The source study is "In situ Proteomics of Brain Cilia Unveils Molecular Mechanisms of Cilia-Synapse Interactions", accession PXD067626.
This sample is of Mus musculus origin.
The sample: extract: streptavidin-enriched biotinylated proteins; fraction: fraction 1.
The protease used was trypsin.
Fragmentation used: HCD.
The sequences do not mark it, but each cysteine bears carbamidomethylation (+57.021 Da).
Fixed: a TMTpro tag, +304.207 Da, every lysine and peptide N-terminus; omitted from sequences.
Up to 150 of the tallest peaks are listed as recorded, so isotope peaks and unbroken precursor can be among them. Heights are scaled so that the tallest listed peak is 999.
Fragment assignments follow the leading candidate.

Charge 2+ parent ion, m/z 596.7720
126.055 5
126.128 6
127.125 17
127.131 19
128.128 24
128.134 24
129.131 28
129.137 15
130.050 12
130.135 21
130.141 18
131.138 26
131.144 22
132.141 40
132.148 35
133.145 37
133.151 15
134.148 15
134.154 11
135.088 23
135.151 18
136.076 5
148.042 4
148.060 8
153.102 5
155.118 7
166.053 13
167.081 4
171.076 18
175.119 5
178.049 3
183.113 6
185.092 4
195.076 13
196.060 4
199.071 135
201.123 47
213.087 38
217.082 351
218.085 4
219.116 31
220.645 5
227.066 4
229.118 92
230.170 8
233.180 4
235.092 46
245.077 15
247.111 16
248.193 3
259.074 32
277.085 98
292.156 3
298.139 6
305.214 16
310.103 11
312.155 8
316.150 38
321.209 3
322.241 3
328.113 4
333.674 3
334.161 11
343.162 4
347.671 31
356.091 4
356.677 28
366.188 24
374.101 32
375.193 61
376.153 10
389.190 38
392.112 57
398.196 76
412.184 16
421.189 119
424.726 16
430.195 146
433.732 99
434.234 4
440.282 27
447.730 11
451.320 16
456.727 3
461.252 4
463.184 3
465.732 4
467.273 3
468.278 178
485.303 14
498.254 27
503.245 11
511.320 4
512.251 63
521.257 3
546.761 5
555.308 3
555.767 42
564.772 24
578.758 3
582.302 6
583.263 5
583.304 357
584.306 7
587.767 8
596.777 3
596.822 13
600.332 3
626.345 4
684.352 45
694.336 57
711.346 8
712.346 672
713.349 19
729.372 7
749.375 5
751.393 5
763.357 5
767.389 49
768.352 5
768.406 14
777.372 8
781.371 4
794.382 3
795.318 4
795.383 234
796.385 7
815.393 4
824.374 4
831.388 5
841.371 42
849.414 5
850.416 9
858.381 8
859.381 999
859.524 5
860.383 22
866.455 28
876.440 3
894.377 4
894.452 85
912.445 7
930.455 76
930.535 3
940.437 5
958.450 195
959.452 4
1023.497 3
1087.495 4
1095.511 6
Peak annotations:
y2: 235.092
y3: 334.161
b1: 468.278
b2: 583.304
b3: 712.346
b4: 859.381
b5: 958.450
b6: 1087.495
y2-H2O: 217.082
y3-H2O: 316.150
y4-H2O: 463.184
b3-H2O: 694.336
b4-CH4SO: 795.383
b4-H2O: 841.371
b5-CH4SO: 894.452
b5-H2O: 940.437
b6-CH4SO: 1023.497
a1: 440.282
a2: 555.308
a3: 684.352
a4: 831.388
a5: 930.455
p-CH4SO^2+: 564.772
p-H2O^2+: 587.767
internal VE-CO: 201.123
internal M[Oxidation]V-CO: 219.116
internal DE-H2O: 227.066
internal VE: 229.118
internal DE: 245.077
internal M[Oxidation]V: 247.111
internal EM[Oxidation]-H2O: 259.074
internal EM[Oxidation]: 277.085
internal DEM[Oxidation]-H2O: 374.101
internal EM[Oxidation]V: 376.153
internal DEM[Oxidation]: 392.112
Imm-Y: 136.076
tag ion: 305.214
tag reporter: 126.128
tag reporter: 127.125
tag reporter: 127.131
tag reporter: 128.128
tag reporter: 128.134
tag reporter: 129.131
tag reporter: 129.137
tag reporter: 130.135
tag reporter: 130.141
tag reporter: 131.138
tag reporter: 131.144
tag reporter: 132.141
tag reporter: 132.148
tag reporter: 133.145
tag reporter: 133.151
tag reporter: 134.148
tag reporter: 134.154
tag reporter: 135.151
y2-H2O M+1: 218.085
b2 M+1: 584.306
b3 M+1: 713.349
b4-CH4SO M+1: 796.385
b4 M+1: 860.383
b5 M+1: 959.452
Ranking:
#1 YDEM[Oxidation]VES (98%)
PTMs: oxidation on M4
Elemental formula: C44[13C]7H78N8[15N]2O20S
Monoisotopic mass: 1191.5290 Da
Explained intensity: 75%
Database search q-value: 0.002
Organism: Mus musculus
Measured neutral mass: 1191.529 Da
Order not fixed by the main ion series: none